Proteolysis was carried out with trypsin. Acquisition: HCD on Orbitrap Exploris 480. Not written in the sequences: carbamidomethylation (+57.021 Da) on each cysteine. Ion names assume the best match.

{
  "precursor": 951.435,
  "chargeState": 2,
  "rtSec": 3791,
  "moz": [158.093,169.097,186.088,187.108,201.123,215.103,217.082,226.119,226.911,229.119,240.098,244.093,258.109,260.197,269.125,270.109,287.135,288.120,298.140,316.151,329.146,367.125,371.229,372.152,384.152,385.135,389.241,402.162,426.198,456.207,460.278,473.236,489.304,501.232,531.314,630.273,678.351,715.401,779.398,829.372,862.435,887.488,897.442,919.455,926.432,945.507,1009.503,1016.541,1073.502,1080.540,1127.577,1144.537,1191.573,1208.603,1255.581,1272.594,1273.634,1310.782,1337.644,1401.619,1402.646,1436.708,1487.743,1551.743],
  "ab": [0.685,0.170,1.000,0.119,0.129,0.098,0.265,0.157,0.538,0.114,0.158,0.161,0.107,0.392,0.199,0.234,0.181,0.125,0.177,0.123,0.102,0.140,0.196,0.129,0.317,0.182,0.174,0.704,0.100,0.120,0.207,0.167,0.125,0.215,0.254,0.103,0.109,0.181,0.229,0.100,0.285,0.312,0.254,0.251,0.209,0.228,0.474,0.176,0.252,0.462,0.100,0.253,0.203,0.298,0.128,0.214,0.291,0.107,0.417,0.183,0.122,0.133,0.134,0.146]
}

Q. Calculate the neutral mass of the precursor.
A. The expression (m/z − 1.00728) × 2 evaluates to 1900.855 Da.

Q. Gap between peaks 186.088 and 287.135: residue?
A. A gap of 101.047 fits threonine (T), residue mass 101.048.

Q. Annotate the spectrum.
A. a2 158.093, b2 186.088, internal N[+0.9840]V-CO 187.108, internal VE-CO 201.123, internal N[+0.9840]V 215.103, internal TN[+0.9840] 217.082, internal VE 229.119, internal EQ-H2O 240.098, internal EQ 258.109, y2 260.197, b3-H2O 269.125, b3-NH3 270.109, b3 287.135, internal ATN[+0.9840] 288.120, internal TN[+0.9840]V-H2O 298.140, internal TN[+0.9840]V 316.151, y3-H2O 371.229, b4-H2O 384.152, b4-NH3 385.135, y3 389.241, b4 402.162, y4 460.278, a5 473.236, b5 501.232, y5 531.314, b6 630.273, y6 678.351, y7-CH4SO 715.401, y7 779.398, y10-CH4SO 1080.540, y10 1144.537, y11-CH4SO 1208.603, y11-NH3 1255.581, y11 1272.594, y12-CH4SO 1337.644, y13-CH4SO 1436.708, y14-CH4SO 1551.743

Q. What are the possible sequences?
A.
1. NATN[+0.9840]VEQSFMTM[+15.9949]AAEIK	very strong, 98%

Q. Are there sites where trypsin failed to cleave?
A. None.

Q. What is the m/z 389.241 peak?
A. m/z 389.241 represents y3, namely the last 3 residues (EIK), charge 1+.

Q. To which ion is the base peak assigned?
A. The ion observed at m/z 186.088 is b2. It represents the first 2 residues (NA), charge 1+.